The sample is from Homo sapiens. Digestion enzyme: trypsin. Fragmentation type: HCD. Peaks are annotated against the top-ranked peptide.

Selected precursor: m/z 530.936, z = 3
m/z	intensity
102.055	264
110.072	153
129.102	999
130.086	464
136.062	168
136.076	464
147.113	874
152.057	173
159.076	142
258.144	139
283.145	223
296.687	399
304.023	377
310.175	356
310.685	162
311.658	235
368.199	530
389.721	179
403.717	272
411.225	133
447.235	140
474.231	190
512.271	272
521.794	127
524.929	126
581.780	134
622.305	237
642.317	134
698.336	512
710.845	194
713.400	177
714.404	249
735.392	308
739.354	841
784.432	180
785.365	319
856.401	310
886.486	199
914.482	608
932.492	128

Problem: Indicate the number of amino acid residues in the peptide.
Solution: Length: 15 residues.

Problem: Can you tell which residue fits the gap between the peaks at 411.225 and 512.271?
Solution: The residue mass of threonine (T) is 101.048, which matches the gap of 101.046.

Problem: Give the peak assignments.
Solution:
ion	m/z
y1 +K	147.11
y2 +Y	310.18
y3 +T	411.23
y4 +T	512.27
y6 +GE	698.34
y7 +S	785.37
y8 +A	856.40
y12²⁺	642.32
y13²⁺ +H	710.85
y13³⁺	474.23
y14²⁺ +G	739.35
b6²⁺	310.69
b7 +D	735.39
b7²⁺	368.20
b8²⁺ +A	403.72
b9²⁺ +S	447.24
y1-H2O	129.10
y1-NH3	130.09
b12-H2O²⁺	581.78
parent-H2O³⁺	524.93
internal AS	159.08
imm(E)	102.06
imm(H)	110.07
imm(Y)	136.08

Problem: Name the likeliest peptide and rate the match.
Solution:
  LGHRGVDASGETTYK (prob. 99%)